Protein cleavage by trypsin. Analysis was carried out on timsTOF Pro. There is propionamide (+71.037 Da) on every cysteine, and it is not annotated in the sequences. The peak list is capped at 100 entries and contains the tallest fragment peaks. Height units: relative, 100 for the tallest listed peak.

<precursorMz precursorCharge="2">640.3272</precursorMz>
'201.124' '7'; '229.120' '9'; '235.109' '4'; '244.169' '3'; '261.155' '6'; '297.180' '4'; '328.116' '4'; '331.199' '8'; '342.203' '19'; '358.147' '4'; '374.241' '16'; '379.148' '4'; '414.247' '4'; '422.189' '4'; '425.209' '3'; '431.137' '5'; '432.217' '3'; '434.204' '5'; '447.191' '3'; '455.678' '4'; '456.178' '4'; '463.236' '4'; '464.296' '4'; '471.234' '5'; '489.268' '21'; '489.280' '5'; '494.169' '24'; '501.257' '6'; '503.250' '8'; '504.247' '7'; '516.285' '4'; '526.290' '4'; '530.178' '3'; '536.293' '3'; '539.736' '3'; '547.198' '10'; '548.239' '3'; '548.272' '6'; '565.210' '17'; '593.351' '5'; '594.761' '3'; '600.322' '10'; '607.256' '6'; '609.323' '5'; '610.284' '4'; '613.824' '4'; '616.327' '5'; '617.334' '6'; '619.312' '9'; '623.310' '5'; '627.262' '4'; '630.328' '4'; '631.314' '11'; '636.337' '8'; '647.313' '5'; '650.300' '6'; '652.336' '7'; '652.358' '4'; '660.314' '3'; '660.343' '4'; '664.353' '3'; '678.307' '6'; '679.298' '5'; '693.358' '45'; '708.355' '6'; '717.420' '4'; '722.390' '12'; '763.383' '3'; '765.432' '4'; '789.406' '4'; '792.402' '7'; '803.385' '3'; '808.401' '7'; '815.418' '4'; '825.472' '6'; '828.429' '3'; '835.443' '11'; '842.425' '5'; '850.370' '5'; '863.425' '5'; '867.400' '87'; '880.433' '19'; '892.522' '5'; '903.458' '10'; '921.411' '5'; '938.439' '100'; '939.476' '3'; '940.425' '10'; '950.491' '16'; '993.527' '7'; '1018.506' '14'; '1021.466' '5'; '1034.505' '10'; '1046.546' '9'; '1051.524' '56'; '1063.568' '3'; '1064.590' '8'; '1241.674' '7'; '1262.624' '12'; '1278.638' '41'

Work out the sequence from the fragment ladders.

Precursor: m/z 640.3272; charge: 2+; neutral mass: 1278.640 Da.

y ions, from the C-terminus, starting at water plus a proton (19.018):
y2 261.155: +242.137 = maybe E + L/I, or K + N; order not shown
y3 374.241: +113.086 = L/I
y4 489.268: +115.027 = D
y5 636.337: +147.069 = F
y6 693.358: +57.021 = G
y7 867.400: +174.042 = C(+71.04)
y8 938.439: +71.039 = A
y9 1051.524: +113.085 = L/I
How far from the last y ion to MH+? 228.12 = maybe D + L/I, or E + V; order not shown

b ions read from the N-terminal end; the starting point is a proton (1.007):
b2 229.120: +228.113 = maybe D + L/I, or E + V, or M + P; order not shown
b3 342.203: +113.083 = L/I

That gives <228.113>LACGFDL<242.137>; these steps do not settle the rest. L stands for leucine or isoleucine, which have the same mass.

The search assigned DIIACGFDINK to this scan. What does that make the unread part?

228.113 Da is DI, whose residues add up to 228.111.
242.137 Da is NK, whose residues add up to 242.138.
Total: 1278.628 Da calculated, 1278.640 Da from the precursor.

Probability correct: 0.99
Ions assigned: y2 = 261.155, y3 = 374.241, y4 = 489.268, y5 = 636.337, y6 = 693.358, y7 = 867.400, y7++ = 434.204, y8 = 938.439, y9 = 1051.524, b2 = 229.120, b3 = 342.203, y5-NH3 = 619.312, y7-NH3 = 850.370, y8-NH3 = 921.411, y9-NH3 = 1034.505, a2 = 201.124, precursor-H2O++ = 631.314, int. CGFD = 494.169